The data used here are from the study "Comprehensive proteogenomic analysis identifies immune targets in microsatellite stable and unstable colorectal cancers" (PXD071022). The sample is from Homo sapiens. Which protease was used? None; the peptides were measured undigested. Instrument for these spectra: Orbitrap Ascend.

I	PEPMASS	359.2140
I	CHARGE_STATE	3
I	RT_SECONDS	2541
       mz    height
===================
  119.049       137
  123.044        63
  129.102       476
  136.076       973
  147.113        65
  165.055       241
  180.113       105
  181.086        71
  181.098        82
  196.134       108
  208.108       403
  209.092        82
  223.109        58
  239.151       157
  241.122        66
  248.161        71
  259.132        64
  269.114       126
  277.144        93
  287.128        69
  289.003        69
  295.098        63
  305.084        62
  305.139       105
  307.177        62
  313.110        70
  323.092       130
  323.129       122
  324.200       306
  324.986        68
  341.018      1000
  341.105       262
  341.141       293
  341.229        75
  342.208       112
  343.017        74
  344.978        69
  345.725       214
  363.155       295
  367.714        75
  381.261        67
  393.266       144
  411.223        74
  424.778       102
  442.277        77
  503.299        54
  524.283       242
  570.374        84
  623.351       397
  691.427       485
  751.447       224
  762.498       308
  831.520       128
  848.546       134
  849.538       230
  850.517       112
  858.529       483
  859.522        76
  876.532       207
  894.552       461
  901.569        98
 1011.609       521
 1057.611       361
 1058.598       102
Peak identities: 136.076 immonium Y; 691.427 b6-NH3; 894.552 b8; 208.108 b2-H2O; 623.351 y5; 524.283 y4; 751.447 y6; 345.725 b6-H2O(2+); 269.114 y2; 850.517 y7; 209.092 b2-NH3; 442.277 int(VRVS); 367.714 y6-NH3(2+); 307.177 b3-H2O
Interpretation: QPVKVRVSY
Match probability: 0.99
Modifications: none; Precursor error: +1.5 ppm; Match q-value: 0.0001; Taxon: Homo sapiens; Measured neutral mass: 1074.620 Da; Order not shown by the fragments: Q1-P2, R6-V7